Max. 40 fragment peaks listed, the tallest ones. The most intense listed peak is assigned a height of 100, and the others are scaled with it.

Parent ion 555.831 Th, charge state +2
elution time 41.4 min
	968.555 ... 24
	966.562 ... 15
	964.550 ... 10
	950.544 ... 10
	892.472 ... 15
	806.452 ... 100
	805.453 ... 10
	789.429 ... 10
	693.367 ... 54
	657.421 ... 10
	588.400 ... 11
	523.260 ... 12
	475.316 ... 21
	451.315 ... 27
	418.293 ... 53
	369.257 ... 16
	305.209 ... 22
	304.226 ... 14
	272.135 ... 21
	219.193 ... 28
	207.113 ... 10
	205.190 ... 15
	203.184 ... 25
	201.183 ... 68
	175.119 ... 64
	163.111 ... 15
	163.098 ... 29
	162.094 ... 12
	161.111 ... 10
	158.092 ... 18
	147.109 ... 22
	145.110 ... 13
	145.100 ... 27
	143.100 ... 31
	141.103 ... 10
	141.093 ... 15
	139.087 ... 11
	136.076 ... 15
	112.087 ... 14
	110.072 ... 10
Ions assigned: y1 +R 175.119, y4 +FSN 523.260, y6 +GL 693.367, b1 +[+304.2054]-L 418.293, b2 +G 475.316, b3 +L 588.400, y1-NH3 158.092, y2-NH3 272.135, imm R-NH3 112.087, cleaved tag 305.209
Top candidate: [+304.2054]-LGLFSNR
Posterior probability: 80%
Lower-ranked matches: another sequence or form [20%]

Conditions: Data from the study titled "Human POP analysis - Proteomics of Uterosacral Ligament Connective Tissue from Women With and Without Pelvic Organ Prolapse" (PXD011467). The material is from Homo sapiens. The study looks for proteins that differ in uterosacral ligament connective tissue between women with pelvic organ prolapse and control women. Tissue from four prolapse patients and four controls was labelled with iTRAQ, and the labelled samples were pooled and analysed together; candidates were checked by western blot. Conditions of this sample: material: uterosacral ligament connective tissue. Proteolysis was carried out with trypsin. Instrument: Q Exactive.